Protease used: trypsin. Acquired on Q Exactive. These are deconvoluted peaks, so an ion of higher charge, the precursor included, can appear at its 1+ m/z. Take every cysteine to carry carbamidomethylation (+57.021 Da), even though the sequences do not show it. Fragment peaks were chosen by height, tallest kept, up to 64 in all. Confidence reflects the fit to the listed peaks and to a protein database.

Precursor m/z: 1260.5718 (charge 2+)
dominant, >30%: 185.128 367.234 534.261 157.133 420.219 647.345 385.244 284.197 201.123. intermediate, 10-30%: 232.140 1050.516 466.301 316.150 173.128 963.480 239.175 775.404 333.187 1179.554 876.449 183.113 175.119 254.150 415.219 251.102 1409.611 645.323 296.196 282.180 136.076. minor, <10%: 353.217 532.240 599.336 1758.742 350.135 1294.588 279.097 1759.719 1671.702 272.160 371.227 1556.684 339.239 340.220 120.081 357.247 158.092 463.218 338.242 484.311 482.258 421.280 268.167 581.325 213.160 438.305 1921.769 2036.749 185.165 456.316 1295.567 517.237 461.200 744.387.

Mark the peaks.
- 175.119: y1 +R
- 232.140: y2 +G
- 333.187: y3 +T
- 420.219: y4 +S
- 534.261: y5 +N
- 647.345: y6 +L
- 775.404: y7 +Q
- 876.449: y8 +T
- 963.480: y9 +S
- 1050.516: y10 +S
- 1179.554: y11 +E
- 1294.588: y12 +D
- 1409.611: y13 +D
- 1556.684: y14 +F
- 1671.702: y15 +D
- 1758.742: y16 +S
- 185.128: b2 +AL
- 284.197: b3 +V
- 385.244: b4 +T
- 484.311: b5 +V
- 599.336: b6 +D
- 158.092: y1-NH3
- 517.237: y5-NH3
- 367.234: b4-H2O
- 466.301: b5-H2O
- 581.325: b6-H2O
- 744.387: b7-H2O
- 157.133: a2
- 357.247: a4
- 456.316: a5
- 173.128: int(VT-CO)
- 183.113: int(VT-H2O)
- 185.165: int(LV-CO)
- 201.123: int(VT)
- 213.160: int(LV)
- 251.102: int(YS)
- 279.097: int(DY)
- 316.150: int(TVD)
- 350.135: int(SDF)
- 415.219: int(VTVD)
- 120.081: immonium F
- 136.076: immonium Y

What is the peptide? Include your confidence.
ALVTVDYSDFDDESSTQLNSTGR
Confidence in the match: 99%

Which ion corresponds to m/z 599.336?
The ion b6 accounts for m/z 599.336: the first 6 residues (ALVTVD), charge 1+.

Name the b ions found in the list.
b2, b3, b4, b5 and b6.

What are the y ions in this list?
y1, y2, y3, y4, y5, y6, y7, y8, y9, y10, y11, y12, y13, y14, y15 and y16.

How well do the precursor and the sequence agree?
We calculate m/z 1260.5723, so the error is -0.4 ppm.